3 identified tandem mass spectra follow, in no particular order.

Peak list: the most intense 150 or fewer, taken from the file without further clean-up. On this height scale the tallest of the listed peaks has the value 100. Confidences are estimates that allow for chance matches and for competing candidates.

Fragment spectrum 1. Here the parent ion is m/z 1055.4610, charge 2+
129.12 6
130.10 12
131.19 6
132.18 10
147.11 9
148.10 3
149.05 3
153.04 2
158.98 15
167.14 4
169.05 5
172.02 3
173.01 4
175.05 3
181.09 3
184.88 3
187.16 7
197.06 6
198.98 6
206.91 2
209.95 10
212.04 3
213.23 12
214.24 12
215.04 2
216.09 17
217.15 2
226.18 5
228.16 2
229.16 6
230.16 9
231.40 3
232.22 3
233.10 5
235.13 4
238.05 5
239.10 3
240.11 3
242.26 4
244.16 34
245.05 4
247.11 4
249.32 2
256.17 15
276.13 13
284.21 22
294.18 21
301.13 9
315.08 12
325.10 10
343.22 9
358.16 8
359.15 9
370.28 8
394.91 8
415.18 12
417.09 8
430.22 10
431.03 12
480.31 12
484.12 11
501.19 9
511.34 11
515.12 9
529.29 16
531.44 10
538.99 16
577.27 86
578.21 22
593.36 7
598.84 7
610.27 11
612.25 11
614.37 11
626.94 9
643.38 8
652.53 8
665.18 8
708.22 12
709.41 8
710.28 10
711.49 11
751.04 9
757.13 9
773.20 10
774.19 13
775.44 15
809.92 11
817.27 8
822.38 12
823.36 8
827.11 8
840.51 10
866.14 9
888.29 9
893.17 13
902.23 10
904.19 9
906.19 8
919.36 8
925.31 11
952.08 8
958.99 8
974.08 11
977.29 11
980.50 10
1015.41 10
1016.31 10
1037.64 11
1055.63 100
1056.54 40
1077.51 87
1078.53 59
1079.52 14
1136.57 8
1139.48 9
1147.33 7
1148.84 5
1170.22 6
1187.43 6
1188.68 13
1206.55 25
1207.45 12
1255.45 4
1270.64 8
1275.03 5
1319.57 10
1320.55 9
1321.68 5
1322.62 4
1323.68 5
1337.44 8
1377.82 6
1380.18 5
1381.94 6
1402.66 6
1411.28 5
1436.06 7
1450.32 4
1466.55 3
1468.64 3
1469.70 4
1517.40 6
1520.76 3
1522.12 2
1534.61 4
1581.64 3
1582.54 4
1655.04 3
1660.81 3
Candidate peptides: {"GWNGDNM(ox)LEPSANMPWFK": "near certain"}
Calculated mass: 2108.9084 Da
Error: -0.5 ppm
Stretches of unproven order: G1-W2, D5-M7, S11-A12
Peak annotations: 129.12 [y1-H2O+]; 130.10 [y1-NH3+]; 147.11 [y1+]; 158.98 [imm W]; 216.09 [a2+]; 226.18 [b2-H2O+]; 244.16 [b2+]; 276.13 [y2-H2O+]; 294.18 [y2+]; 358.16 [b3+]; 415.18 [b4+]; 480.31 [y3+]; 577.27 [y4+]; 578.21 [y4+ isotope]; 708.22 [y5+]; 773.20 [b7-H2O+]; 774.19 [b7-NH3+]; 822.38 [y6+]; 980.50 [y8+]; 1015.41 [b9-H2O+]; 1077.51 [y9+]; 1078.53 [y9+ isotope]; 1206.55 [y10+]; 1207.45 [y10+ isotope]; 1319.57 [y11+]; 1320.55 [y11+ isotope]; 1402.66 [b13+]

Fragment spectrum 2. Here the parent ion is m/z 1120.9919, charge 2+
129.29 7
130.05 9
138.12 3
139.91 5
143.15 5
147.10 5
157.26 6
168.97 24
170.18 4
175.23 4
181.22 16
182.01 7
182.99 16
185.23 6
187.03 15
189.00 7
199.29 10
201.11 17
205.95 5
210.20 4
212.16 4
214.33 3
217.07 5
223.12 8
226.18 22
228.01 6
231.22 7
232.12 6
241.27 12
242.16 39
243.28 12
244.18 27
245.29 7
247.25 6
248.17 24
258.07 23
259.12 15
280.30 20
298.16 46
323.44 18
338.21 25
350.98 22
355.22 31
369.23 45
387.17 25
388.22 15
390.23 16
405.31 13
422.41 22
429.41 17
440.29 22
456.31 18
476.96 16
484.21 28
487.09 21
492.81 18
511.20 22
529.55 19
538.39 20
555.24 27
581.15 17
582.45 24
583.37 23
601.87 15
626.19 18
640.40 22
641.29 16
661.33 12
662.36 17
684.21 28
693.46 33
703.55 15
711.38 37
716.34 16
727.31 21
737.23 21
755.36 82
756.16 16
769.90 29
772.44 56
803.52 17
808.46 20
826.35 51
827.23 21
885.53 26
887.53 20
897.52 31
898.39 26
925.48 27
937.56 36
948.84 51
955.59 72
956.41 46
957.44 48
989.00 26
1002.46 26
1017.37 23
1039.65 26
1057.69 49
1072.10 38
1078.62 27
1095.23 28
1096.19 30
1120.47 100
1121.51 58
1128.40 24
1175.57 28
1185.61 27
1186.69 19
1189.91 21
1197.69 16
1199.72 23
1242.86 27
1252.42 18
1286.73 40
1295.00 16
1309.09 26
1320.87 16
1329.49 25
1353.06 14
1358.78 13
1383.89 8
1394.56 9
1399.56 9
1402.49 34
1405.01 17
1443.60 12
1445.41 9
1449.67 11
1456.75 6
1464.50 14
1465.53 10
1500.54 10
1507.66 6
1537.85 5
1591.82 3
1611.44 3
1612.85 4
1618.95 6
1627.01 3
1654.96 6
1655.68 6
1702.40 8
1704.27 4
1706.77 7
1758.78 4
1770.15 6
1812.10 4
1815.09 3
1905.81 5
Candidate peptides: {"EAPAEGEAAEPGSPTAAEGEAASAA": "near certain"}
Calculated mass: 2239.9717 Da
Error: -1.1 ppm
Protein: Myristoylated alanine-rich C-kinase substrate (MARCKS, P29966)
Residues: 106-130
Stretches of unproven order: E1-A2, E5-G6, P11-T15, A16-E20, S23-A25
Peak annotations: 143.15 [y2-H2O+]; 182.99 [b2-H2O+]; 201.11 [b2+]; 248.17 [y3+]; 280.30 [b3-H2O+]; 298.16 [b3+]; 369.23 [b4+]; 390.23 [y5+]; 555.24 [b6+]; 684.21 [b7+]; 727.31 [a8+]; 737.23 [b8-H2O+]; 755.36 [b8+]; 756.16 [b8+ isotope]; 808.46 [b9-H2O+]; 826.35 [b9+]; 827.23 [b9+ isotope]; 937.56 [b10-H2O+]; 955.59 [b10+]; 956.41 [b10+ isotope]; 1286.73 [y15+]; 1394.56 [b15+]; 1905.81 [b21-NH3+]

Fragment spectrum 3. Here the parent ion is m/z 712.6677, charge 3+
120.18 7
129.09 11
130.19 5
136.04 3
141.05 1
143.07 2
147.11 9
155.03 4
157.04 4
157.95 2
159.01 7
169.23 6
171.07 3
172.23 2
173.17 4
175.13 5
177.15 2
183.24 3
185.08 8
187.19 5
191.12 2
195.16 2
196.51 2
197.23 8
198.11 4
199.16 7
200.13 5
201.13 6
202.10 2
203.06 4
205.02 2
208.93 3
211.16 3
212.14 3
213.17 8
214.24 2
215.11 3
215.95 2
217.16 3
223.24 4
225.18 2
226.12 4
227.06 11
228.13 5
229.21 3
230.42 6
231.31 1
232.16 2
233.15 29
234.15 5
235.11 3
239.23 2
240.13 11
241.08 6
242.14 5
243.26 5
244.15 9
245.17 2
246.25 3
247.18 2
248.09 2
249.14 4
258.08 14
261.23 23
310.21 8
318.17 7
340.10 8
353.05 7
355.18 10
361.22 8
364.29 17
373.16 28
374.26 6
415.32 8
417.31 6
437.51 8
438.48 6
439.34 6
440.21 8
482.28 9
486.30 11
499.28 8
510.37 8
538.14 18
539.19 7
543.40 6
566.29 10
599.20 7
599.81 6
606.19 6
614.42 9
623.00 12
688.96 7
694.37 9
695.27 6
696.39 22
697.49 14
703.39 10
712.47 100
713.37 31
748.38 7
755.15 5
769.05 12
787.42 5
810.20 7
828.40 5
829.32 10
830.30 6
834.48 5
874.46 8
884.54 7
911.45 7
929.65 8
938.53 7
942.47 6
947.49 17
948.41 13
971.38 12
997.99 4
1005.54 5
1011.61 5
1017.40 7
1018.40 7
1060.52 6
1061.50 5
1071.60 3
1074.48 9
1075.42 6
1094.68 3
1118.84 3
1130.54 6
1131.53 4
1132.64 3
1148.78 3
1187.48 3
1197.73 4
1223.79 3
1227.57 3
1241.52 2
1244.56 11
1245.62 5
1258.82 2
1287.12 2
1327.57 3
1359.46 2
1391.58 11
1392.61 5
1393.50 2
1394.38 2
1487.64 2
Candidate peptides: {"FIQENIFGICPHMTEDNK": "near certain"}
Calculated mass: 2134.9816 Da
Error: -0.2 ppm
Protein: Protein disulfide-isomerase A3 (PDIA3, P30101)
Residues: 235-252
Stretches of unproven order: F1-Q3, N5-I6, P11-M13, T14-N17
Peak annotations: 120.18 [imm F]; 129.09 [y1-H2O+]; 147.11 [y1+]; 195.16 [b3++]; 233.15 [a2+]; 261.23 [y2+ or b2+]; 361.22 [a3+]; 486.30 [y8++]; 538.14 [y9++]; 606.19 [y5+]; 623.00 [y11++]; 696.39 [y12++]; 810.20 [y14++]; 971.38 [y8+]; 1074.48 [y9+]; 1075.42 [y9+ isotope]; 1187.48 [y10+]; 1244.56 [y11+]; 1245.62 [y11+ isotope]; 1391.58 [y12+]; 1392.61 [y12+ isotope]; 1487.64 [y13-NH3+]

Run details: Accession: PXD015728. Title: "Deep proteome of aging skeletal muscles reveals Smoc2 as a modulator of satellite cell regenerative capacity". Taxonomy: Homo sapiens. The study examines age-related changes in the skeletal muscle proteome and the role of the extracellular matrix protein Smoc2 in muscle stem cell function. The protein sample was treated with trypsin for digestion. Note that the instrument was Orbitrap Fusion Lumos. Fragment masses are of low resolution, good to about 0.5 m/z.